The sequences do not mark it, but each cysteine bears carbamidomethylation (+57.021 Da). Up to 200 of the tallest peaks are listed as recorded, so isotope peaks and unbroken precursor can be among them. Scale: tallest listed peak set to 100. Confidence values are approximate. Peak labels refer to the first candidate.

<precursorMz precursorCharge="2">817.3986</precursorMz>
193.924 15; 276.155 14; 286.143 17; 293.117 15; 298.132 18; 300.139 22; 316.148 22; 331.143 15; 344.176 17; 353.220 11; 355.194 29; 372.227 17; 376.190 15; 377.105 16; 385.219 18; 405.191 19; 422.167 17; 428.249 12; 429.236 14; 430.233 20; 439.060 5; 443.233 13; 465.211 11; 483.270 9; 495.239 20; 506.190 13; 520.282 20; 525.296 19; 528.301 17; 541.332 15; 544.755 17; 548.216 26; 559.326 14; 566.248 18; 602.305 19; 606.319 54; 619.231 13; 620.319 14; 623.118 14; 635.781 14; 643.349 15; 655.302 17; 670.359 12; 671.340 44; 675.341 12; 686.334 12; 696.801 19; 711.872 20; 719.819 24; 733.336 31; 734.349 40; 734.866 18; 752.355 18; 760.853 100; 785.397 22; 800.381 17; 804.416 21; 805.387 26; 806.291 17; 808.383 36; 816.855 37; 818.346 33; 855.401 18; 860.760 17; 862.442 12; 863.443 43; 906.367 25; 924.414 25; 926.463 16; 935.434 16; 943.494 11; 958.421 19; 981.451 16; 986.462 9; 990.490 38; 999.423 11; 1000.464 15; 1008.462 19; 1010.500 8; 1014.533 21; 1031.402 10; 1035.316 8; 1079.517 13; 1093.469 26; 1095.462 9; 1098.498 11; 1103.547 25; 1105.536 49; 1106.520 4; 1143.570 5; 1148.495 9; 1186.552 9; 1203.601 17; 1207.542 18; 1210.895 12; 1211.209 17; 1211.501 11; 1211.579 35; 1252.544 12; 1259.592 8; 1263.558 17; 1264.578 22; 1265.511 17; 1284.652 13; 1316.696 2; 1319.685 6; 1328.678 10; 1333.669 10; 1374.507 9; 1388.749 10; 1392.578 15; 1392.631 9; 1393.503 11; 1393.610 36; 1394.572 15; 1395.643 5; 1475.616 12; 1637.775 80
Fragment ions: y4 at 376.190; y7 at 733.336; y10 at 1093.469; y12 at 1263.558; y13 at 1392.578; y13^2 at 696.801; y14^2 at 760.853; b4 at 428.249; b5 at 541.332; b9 at 1014.533; b10 at 1143.570; y14-NH3^2 at 752.355; b3-H2O at 353.220; precursor-H2O^2 at 808.383
Peptide candidates:
1) LKEGICEALEDSGGR (99%)
Chemical formula: C66H112N20O26S
Precursor error: +3.0 ppm
Bonds covered: 9 of 14
Protein: Matrilin-2 (Matn2, O08746)
Residues: 830-844
Species: Mus musculus
Measured neutral mass: 1632.783 Da

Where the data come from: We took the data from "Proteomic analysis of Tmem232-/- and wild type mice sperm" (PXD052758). Taxon: Mus musculus. Proteins were subjected to digestion with trypsin. Mass spectrometer used: timsTOF Pro. Peaks come from MaxQuant's processed lists, in which most multiply charged fragments are given as 1+.